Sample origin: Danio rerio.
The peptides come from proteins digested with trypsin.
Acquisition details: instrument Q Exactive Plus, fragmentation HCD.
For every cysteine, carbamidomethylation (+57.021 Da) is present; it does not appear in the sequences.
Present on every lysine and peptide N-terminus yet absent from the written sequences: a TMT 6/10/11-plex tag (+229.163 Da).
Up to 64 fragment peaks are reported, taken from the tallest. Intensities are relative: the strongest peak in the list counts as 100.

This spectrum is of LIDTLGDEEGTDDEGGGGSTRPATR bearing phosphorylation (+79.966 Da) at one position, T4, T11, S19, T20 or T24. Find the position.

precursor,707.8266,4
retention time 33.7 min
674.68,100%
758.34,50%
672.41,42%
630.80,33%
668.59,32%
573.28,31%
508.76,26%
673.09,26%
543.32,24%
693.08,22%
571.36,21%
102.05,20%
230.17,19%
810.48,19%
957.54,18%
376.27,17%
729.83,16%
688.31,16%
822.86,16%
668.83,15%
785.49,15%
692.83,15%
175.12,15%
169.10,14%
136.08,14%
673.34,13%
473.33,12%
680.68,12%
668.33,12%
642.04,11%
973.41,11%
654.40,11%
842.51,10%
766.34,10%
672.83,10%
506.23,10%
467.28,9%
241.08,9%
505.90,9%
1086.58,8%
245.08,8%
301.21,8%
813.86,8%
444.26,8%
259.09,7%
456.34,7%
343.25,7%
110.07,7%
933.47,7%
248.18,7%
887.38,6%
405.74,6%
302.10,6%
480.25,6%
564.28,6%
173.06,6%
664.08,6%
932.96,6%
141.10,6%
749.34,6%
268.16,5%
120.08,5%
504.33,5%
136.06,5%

It is T11, and not T4, that fits b4 at 672.41, b5 at 785.49 and b7 at 957.54. y11^2+ at 508.76, y12^2+ at 573.28 and y13^2+ at 630.80 can be explained by T11 but not by S19. Ion(s) y11^2+ at 508.76, y12^2+ at 573.28 and y13^2+ at 630.80: match for T11, no match for T20. Localized to T11: LIDTLGDEEGT(ph)DDEGGGGSTRPATR.

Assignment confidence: 0.99
Peaks accounted for: 102.05 = imm(E), 141.10 = internal PA-CO, 169.10 = internal PA, 173.06 = internal GD, 175.12 = y1, 230.17 = intact tag, 241.08 = internal EE-H2O, 245.08 = internal DE, 259.09 = internal EE, 302.10 = internal GDE, 343.25 = b1, 444.26 = y4, 456.34 = b2, 480.25 = y10^2+, 508.76 = y11^2+, 564.28 = y12-H2O^2+, 571.36 = b3, 573.28 = y12^2+, 630.80 = y13^2+, 654.40 = b4-H2O, 672.41 = b4, 688.31 = y14^2+, 729.83 = y15-H3PO4^2+, 758.34 = y16-H3PO4^2+, 785.49 = b5, 822.86 = y17-H3PO4^2+, 842.51 = b6, 887.38 = y18-H3PO4^2+, 957.54 = b7, 973.41 = y20-H3PO4^2+, 1086.58 = b8